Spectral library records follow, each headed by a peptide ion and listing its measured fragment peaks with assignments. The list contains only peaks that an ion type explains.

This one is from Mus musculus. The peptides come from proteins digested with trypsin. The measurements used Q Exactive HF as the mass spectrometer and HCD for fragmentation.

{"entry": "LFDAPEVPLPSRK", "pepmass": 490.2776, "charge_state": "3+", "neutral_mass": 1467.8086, "Mz": [102.055, 120.081, 129.103, 130.086, 147.113, 169.134, 183.149, 197.128, 199.107, 211.144, 227.102, 233.165, 261.160, 263.103, 298.140, 326.171, 349.223, 376.186, 413.168, 447.224, 484.600, 487.300, 511.803, 600.386, 673.321, 697.437, 796.507, 1022.603], "I": [10, 56, 28, 17, 27, 5, 18, 7, 8, 9, 41, 36, 9, 5, 5, 23, 8, 11, 8, 8, 5, 45, 13, 5, 5, 100, 9, 7], "ion": ["imm(E)", "imm(F)", "y1-H2O", "y1-NH3", "y1", "VP-CO internal", "PL-CO internal", "VP internal", "PE-CO internal", "PL internal", "PE internal", "a2", "b2", "FD internal", "APE internal", "PEV internal", "y6++", "b3", "DAPE internal", "b4", "prec-NH3+++", "y4", "y9++", "y5", "b6", "y6", "y7", "y9"]}
Confidence: confident

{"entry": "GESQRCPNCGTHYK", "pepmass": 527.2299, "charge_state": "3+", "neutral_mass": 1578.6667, "Mz": [102.055, 110.071, 129.103, 130.087, 136.076, 147.113, 159.077, 187.072, 239.113, 310.177, 447.240, 460.202, 605.305, 688.798, 697.309, 708.307, 919.406], "I": [31, 97, 45, 15, 37, 43, 100, 65, 9, 11, 10, 11, 30, 19, 99, 13, 10], "ion": ["imm(E)", "imm(H)", "y1-H2O", "y1-NH3", "imm(Y)", "y1", "a2", "b2", "TH internal", "y2", "y3", "y8++", "y5", "y12-NH3++", "y12++", "y6", "y8"]}
Confidence: confident

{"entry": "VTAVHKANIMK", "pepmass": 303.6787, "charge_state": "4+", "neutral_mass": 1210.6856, "Mz": [104.054, 110.072, 129.102, 130.087, 147.113, 278.153, 421.237, 470.775, 506.296, 576.320, 704.407], "I": [4, 100, 28, 14, 27, 10, 23, 6, 3, 10, 7], "ion": ["imm(M)", "imm(H)", "y1-H2O", "y1-NH3", "y1", "y2", "y7++", "y8++", "y9++", "y5", "y6"]}
Confidence: confident